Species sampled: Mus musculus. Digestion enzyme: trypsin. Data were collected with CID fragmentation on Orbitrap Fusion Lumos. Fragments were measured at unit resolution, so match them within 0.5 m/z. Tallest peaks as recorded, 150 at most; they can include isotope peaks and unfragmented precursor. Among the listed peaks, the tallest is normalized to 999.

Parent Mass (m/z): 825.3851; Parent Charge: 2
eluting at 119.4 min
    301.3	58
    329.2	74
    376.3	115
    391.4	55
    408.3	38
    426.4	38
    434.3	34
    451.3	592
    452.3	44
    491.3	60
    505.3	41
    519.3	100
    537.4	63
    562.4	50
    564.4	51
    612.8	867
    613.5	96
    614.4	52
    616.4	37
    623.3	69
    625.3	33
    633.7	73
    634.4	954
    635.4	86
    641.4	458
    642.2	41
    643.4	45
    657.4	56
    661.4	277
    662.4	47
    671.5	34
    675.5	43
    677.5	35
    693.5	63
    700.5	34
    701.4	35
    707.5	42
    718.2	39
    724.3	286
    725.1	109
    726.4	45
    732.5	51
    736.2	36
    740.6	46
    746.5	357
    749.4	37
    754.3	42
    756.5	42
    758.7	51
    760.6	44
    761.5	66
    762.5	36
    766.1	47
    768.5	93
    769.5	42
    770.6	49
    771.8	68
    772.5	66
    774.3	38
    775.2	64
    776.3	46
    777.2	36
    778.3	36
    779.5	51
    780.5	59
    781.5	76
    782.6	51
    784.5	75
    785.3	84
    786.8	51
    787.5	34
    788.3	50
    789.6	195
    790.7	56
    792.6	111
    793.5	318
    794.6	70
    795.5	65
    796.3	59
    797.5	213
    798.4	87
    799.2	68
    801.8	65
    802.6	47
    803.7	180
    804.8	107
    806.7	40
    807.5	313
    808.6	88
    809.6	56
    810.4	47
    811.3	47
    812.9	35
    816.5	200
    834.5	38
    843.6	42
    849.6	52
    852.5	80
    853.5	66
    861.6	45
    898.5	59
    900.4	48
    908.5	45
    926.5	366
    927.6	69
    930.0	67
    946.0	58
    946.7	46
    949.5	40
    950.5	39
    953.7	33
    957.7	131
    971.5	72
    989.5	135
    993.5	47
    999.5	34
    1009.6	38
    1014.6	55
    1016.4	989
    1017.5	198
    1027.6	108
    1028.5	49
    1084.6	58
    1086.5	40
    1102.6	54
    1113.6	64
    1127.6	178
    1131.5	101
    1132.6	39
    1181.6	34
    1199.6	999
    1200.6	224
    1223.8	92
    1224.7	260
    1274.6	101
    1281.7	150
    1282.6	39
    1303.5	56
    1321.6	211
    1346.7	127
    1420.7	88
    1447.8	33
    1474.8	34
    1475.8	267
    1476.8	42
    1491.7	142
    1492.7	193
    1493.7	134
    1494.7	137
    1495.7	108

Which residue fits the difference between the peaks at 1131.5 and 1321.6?
The interval measures 190.1 and matches tryptophan (W) with oxidation to kynurenine, residue mass 190.1.

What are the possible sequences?
(+229.16)-VW(+3.99)DYETGDFER [90%]

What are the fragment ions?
{"301.3": "a(1)", "329.2": "b(1)", "434.3": "y(3)-NH3", "451.3": "y(3)", "452.3": "y(3) 13C", "491.3": "a(2)", "519.3": "b(2)", "616.4": "b(3)-H2O", "623.3": "y(5)", "634.4": "b(3)", "635.4": "b(3) 13C", "661.4": "y(10)²⁺", "724.3": "y(6)", "725.1": "y(6) 13C", "779.5": "b(4)-H2O", "797.5": "b(4)", "798.4": "b(4) 13C", "816.5": "precursor-H2O²⁺", "908.5": "b(5)-H2O", "926.5": "b(5)", "927.6": "b(5) 13C", "1009.6": "b(6)-H2O", "1016.4": "y(8)", "1017.5": "y(8) 13C", "1027.6": "b(6)", "1028.5": "b(6) 13C", "1084.6": "b(7)", "1113.6": "y(9)-H2O", "1131.5": "y(9)", "1132.6": "y(9) 13C", "1181.6": "b(8)-H2O", "1199.6": "b(8)", "1200.6": "b(8) 13C", "1321.6": "y(10)", "1346.7": "b(9)", "1475.8": "b(10)", "1476.8": "b(10) 13C"}